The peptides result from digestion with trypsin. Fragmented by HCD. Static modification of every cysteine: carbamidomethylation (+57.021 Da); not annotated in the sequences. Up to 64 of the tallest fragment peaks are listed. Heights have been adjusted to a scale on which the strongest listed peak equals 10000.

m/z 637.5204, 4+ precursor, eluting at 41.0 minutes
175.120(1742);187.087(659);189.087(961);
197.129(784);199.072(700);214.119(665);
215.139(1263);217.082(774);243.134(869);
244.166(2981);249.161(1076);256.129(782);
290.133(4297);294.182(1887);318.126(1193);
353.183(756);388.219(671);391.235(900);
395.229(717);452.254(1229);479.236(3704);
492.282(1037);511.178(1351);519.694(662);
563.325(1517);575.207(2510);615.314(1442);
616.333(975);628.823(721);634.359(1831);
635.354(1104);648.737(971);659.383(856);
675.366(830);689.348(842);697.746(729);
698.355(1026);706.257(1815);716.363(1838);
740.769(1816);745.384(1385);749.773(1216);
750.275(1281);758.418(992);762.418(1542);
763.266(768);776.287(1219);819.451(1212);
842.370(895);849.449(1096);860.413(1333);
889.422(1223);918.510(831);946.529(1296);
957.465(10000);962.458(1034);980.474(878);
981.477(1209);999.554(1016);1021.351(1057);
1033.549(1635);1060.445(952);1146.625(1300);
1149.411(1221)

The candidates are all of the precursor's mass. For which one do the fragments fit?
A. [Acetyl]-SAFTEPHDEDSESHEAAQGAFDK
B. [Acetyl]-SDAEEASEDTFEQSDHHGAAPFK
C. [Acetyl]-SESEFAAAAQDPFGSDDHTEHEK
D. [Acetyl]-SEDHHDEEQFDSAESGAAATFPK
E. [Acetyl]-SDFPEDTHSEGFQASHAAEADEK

Option D. Number of matched b and y ions: 0 for A, 3 for B, 0 for C, 15 for D and 0 for E.

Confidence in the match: almost certain
Identified fragments: 214.119 is internal-AAA | 244.166 is y2 | 391.235 is y3 | 492.282 is y4 | 511.178 is b4 | 563.325 is y5 | 575.207 is b9^2 | 634.359 is y6 | 648.737 is b10^2 | 697.746 is b11-NH3^2 | 706.257 is b11^2 | 740.769 is b12-H2O^2 | 745.384 is y8-NH3 | 749.773 is b12^2 | 750.275 is b12^2 isotope | 762.418 is y8 | 763.266 is b6 | 776.287 is b13-H2O^2 | 849.449 is y9 | 1021.351 is b8 | 1149.411 is b9